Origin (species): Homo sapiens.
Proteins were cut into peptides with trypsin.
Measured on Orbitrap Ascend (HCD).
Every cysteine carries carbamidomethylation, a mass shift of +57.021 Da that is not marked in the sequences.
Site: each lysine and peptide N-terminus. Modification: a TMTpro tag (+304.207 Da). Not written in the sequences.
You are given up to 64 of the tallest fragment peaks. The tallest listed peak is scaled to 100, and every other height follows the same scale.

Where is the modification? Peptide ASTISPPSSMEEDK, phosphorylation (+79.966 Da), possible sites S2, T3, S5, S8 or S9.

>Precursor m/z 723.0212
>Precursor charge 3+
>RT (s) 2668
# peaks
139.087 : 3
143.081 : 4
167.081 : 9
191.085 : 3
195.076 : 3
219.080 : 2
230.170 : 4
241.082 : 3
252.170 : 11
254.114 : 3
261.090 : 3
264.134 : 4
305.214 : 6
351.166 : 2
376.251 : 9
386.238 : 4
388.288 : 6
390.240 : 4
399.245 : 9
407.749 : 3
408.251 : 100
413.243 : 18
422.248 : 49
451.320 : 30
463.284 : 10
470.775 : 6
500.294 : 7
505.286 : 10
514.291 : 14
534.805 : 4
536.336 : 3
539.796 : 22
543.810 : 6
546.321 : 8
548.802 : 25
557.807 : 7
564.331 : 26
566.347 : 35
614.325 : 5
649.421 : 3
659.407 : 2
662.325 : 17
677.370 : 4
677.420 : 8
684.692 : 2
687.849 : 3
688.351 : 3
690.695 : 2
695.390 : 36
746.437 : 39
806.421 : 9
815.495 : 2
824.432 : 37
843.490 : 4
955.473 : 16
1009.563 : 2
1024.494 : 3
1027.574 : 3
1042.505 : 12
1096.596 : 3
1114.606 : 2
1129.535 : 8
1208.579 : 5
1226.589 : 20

S5 bears the modification, and the peptide is ASTIS(+79.97)PPSSMEEDK. The signal assigned to b3 at 564.331 and b4 at 677.420 is compatible with S5 and not with T3. The modification must be on S5, not on S2, to fit b2 at 463.284, b3 at 564.331 and b4 at 677.420. When tested against y9++ at 662.325, y7 at 1129.535 and y8 at 1226.589, the placement at S5 holds and the placement at S8 does not.

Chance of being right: 0.99
Fragment assignments:
  191.085 int SM-CO
  219.080 int SM
  261.090 int ME
  305.214 intact tag
  376.251 b1
  451.320 y1
  463.284 b2
  536.336 a3
  546.321 b3-H2O
  564.331 b3
  566.347 y2
  649.421 a4
  659.407 b4-H2O
  662.325 y9++
  677.420 b4
  695.390 y3
  746.437 b5-H3PO4
  806.421 y4-H2O
  824.432 y4
  843.490 b6-H3PO4
  955.473 y5
  1024.494 y6-H2O
  1027.574 b8-H3PO4
  1042.505 y6
  1114.606 b9-H3PO4
  1129.535 y7
  1208.579 y8-H2O
  1226.589 y8